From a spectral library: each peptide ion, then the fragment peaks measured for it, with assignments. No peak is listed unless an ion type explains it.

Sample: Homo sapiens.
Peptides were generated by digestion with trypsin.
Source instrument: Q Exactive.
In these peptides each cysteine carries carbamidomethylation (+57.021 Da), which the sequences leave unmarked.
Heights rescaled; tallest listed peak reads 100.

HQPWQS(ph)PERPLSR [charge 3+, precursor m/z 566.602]
• 159.091 -> I=2 immonium W
• 175.119 -> I=4 y1
• 248.114 -> I=4 b2-H2O
• 249.098 -> I=16 b2-NH3
• 256.144 -> I=2 int PW-CO
• 266.125 -> I=17 b2
• 284.139 -> I=4 int PW
• 314.697 -> I=2 y5 2+
• 427.746 -> I=14 y7 2+
• 462.257 -> I=2 y8-H3PO4 2+
• 472.288 -> I=7 y4
• 526.284 -> I=5 y9-H3PO4 2+
• 533.943 -> I=4 precursor-H3PO4 3+
• 619.328 -> I=7 y10-H3PO4 2+
• 667.852 -> I=100 y11-H3PO4 2+
• 716.841 -> I=4 y11 2+
• 731.879 -> I=5 y12-H3PO4 2+
• 854.477 -> I=2 y7
Estimated confidence: 0.99

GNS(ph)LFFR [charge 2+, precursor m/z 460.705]
• 120.081 -> I=12 immonium F
• 155.045 -> I=13 b2-NH3
• 172.072 -> I=14 b2
• 175.120 -> I=46 y1
• 241.094 -> I=23 b3-H3PO4
• 322.189 -> I=60 y2
• 469.255 -> I=100 y3
• 582.340 -> I=24 y4
• 651.362 -> I=53 y5-H3PO4
Estimated confidence: 0.99

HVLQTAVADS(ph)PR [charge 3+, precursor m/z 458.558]
• 175.119 -> I=7 y1
• 209.139 -> I=23 a2
• 237.134 -> I=24 b2
• 239.641 -> I=6 b4 2+
• 272.172 -> I=58 y2
• 281.160 -> I=15 b5-H2O 2+
• 316.680 -> I=8 b6-H2O 2+
• 332.207 -> I=8 b3-H2O
• 350.218 -> I=10 b3
• 456.219 -> I=25 y4-H3PO4
• 478.281 -> I=9 b4
• 527.256 -> I=39 y5-H3PO4
• 561.309 -> I=20 b5-H2O
• 622.367 -> I=100 a6
• 625.236 -> I=29 y5
• 626.327 -> I=68 y6-H3PO4
• 650.362 -> I=8 b6
Estimated confidence: 0.99